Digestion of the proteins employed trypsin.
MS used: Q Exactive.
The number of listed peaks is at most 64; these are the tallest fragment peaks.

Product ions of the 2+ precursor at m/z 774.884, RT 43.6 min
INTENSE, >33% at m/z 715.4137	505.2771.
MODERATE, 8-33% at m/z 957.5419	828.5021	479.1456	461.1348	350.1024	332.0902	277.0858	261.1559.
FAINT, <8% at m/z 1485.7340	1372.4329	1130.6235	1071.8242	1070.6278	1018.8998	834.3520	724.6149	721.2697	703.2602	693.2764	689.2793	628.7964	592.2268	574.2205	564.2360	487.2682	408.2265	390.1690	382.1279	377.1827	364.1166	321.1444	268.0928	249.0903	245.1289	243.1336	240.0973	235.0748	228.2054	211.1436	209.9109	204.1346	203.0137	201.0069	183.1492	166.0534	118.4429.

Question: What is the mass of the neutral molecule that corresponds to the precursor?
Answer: Neutral mass: 1547.753 Da; formula: (m/z − 1.00728) × 2.

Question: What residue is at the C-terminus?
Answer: K, that is, lysine.

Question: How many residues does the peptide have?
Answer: Peptide length = 14 residues.

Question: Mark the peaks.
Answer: y2 +GK (204.13), y3 +G (261.16), y4 +F (408.23), y5 +P (505.28), y7 +PL (715.41), y8 +I (828.50), y9 +E (957.54), y10 +I (1070.63), b3 +N[Deamidated]SM[Oxidation] (350.10), b4 +E (479.15), b5 +I (592.23), b6 +E (721.27), b7 +I (834.35), b3-H2O (332.09), b4-H2O (461.13), b5-H2O (574.22), b6-H2O (703.26), a5 (564.24), a6 (693.28), int IP-CO (183.15), int IP (211.14), int SM[Oxidation] (235.07), int EI (243.13), int PF (245.13), int M[Oxidation]E-CO (249.09), int M[Oxidation]E (277.09), int SM[Oxidation]E (364.12), int M[Oxidation]EI (390.17)

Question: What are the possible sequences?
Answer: N[Deamidated]SM[Oxidation]EIEIPLPFGGK
How sure: 99%

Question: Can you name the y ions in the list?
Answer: y2, y3, y4, y5, y7, y8, y9 and y10.